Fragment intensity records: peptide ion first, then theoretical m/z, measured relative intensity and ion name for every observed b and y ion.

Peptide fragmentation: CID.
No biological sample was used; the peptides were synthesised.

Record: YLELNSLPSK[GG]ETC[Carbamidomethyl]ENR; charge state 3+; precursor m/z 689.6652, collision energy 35
277.155, 27% "b2"
289.162, 2% "y2"
289.621, 1% "y4++"
406.197, 16% "b3"
418.204, 3% "y3"
519.281, 13% "b4"
525.735, 7% "y7++"
569.251, 5% "y8++"
578.235, 10% "y4"
617.778, 70% "y9++"
630.335, 3% "b10++"
633.324, 8% "b5"
674.320, 22% "y10++"
679.283, 15% "y5"
717.836, 34% "y11++"
720.356, 4% "b6"
745.380, 1% "b12++"
774.857, 39% "y12++"
808.325, 9% "y6"
825.396, 1% "b13++"
831.399, 69% "y13++"
833.440, 11% "b7"
889.917, 2% "b14++"
895.921, 100% "y14++"
930.493, 2% "b8"
946.938, 2% "b15++"
952.463, 7% "y15++"
1017.525, 2% "b9"
1050.463, 1% "y7"
1234.548, 9% "y9"

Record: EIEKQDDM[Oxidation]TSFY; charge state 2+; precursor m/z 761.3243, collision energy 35
243.134, 3% "b2"
329.150, 52% "y2"
372.177, 8% "b3"
416.182, 9% "y3"
429.696, 1% "b7++"
500.271, 6% "b4"
503.213, 4% "b8++"
517.229, 14% "y4"
553.737, 11% "b9++"
575.740, 7% "y9++"
597.253, 20% "b10++"
628.330, 7% "b5"
640.261, 16% "y10++"
664.265, 9% "y5"
670.787, 35% "b11++"
696.803, 5% "y11++"
743.357, 100% "b6"
779.292, 5% "y6"
858.384, 12% "b7"
894.319, 8% "y7"
1005.419, 20% "b8"
1022.377, 8% "y8"
1106.467, 18% "b9"
1150.472, 14% "y9"
1193.499, 45% "b10"
1279.515, 8% "y10"
1340.568, 6% "b11"

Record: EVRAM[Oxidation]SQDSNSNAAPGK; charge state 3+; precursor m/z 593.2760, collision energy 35
186.616, 2% "y4++"
204.134, 5% "y2"
301.187, 87% "y3"
302.150, 13% "b5++"
322.672, 1% "y7++"
345.666, 1% "b6++"
372.224, 14% "y4"
379.693, 2% "y8++"
385.219, 2% "b3"
409.695, 4% "b7++"
423.209, 3% "y9++"
443.261, 7% "y5"
456.257, 1% "b4"
467.208, 8% "b8++"
480.723, 3% "y10++"
510.724, 9% "b9++"
544.752, 2% "y11++"
557.304, 11% "y6"
567.746, 10% "b10++"
603.292, 4% "b5"
611.262, 7% "b11++"
644.336, 17% "y7"
661.786, 1% "y13++"
668.283, 4% "b12++"
690.324, 6% "b6"
697.304, 2% "y14++"
703.802, 15% "b13++"
739.320, 100% "b14++"
758.379, 11% "y8"
775.355, 8% "y15++"
787.847, 3% "b15++"
816.358, 2% "b16++"
818.383, 3% "b7"
845.411, 7% "y9"
933.409, 2% "b8"
960.438, 8% "y10"
1020.441, 2% "b9"

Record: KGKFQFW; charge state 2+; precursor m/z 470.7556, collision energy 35
186.124, 4% "b2"
205.097, 91% "y1"
231.147, 4% "b4++"
314.219, 18% "b3"
352.166, 67% "y2"
368.711, 36% "b6++"
378.197, 22% "y5++"
406.708, 4% "y6++"
480.224, 4% "y3"
589.346, 29% "b5"
627.293, 9% "y4"
736.414, 100% "b6"
755.388, 11% "y5"
812.409, 80% "y6"

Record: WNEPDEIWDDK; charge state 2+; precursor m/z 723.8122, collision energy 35
262.140, 9% "y2"
301.130, 15% "b2"
377.167, 11% "y3"
430.172, 25% "b3"
509.230, 2% "y8++"
563.246, 36% "y4"
573.751, 2% "y9++"
642.252, 4% "b5"
676.330, 12% "y5"
771.294, 4% "b6"
805.373, 7% "y6"
884.378, 11% "b7"
920.400, 3% "y7"
1017.452, 100% "y8"
1070.458, 5% "b8"
1146.495, 37% "y9"
1185.485, 11% "b9"
1260.538, 5% "y10"
1300.512, 4% "b10"

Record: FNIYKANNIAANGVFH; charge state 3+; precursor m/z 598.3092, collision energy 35
262.119, 15% "b2"
303.145, 3% "y2"
358.180, 5% "y7++"
375.203, 7% "b3"
402.214, 2% "y3"
414.722, 2% "y8++"
426.224, 1% "b7++"
459.235, 8% "y4"
483.246, 15% "b8++"
528.765, 3% "y10++"
538.266, 7% "b4"
539.788, 33% "b9++"
564.283, 2% "y11++"
573.278, 19% "y5"
575.306, 21% "b10++"
610.825, 6% "b11++"
628.331, 6% "y12++"
644.315, 34% "y6"
666.361, 4% "b5"
667.846, 3% "b12++"
696.357, 4% "b13++"
709.862, 41% "y13++"
715.352, 100% "y7"
737.398, 4% "b6"
745.891, 2% "b14++"
766.404, 55% "y14++"
819.425, 4% "b15++"
823.426, 7% "y15++"
828.436, 6% "y8"
851.441, 2% "b7"
942.479, 1% "y9"
965.484, 15% "b8"
1056.522, 1% "y10"
1078.568, 3% "b9"

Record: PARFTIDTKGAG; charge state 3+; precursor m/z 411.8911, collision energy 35
163.103, 1% "b3++"
169.097, 3% "b2"
204.098, 2% "y3"
217.124, 2% "y5++"
236.637, 3% "b4++"
274.637, 4% "y6++"
287.161, 32% "b5++"
325.198, 6% "b3"
331.179, 8% "y7++"
332.193, 10% "y4"
343.703, 24% "b6++"
401.216, 37% "b7++"
433.241, 34% "y5"
451.740, 4% "b8++"
455.237, 2% "y9++"
472.267, 5% "b4"
515.788, 14% "b9++"
533.288, 22% "y10++"
544.298, 3% "b10++"
548.267, 100% "y6"
568.807, 58% "y11++"
573.314, 49% "b5"
579.817, 10% "b11++"
661.352, 12% "y7"
686.398, 8% "b6"
801.425, 3% "b7"
902.473, 3% "b8"